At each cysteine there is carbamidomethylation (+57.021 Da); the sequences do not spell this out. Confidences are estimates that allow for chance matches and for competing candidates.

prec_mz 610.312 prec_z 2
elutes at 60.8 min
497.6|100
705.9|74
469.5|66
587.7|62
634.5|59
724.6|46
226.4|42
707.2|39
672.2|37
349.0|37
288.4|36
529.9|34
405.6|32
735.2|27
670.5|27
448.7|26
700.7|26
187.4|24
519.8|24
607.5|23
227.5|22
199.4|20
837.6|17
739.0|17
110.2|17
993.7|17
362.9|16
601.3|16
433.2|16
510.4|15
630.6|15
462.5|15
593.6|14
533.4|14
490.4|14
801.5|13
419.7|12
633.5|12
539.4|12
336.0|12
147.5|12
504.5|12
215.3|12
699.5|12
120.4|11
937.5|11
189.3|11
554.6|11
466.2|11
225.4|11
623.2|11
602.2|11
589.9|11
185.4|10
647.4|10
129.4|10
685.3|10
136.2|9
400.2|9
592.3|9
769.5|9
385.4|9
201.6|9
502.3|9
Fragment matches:
490.4: y4+
587.7: y5+ +P
700.7: y6+ +L
801.5: y7+ +T
189.3: b2+ +MG
633.5: b6+
385.4: y3-H2O+
288.4: y2+ or b3+
Candidate: MGVMTLPSDLR 90%
Mods: none
Monoisotopic mass: 1218.6101 Da
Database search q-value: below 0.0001
Observed mass: 1218.609 Da
Order not shown by the fragments: M1-G2, V3-M4, S8-R11

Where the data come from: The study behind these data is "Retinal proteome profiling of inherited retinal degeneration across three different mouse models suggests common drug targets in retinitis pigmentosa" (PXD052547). Source species: Mus musculus. The sample: material: retina; genotype: RhoP23H/WT heterozygous; health: retinitis pigmentosa model (autosomal dominant). Cleavage enzyme: trypsin. These are HCD spectra acquired on Orbitrap Fusion Lumos. Fragment tolerance: 0.5 m/z.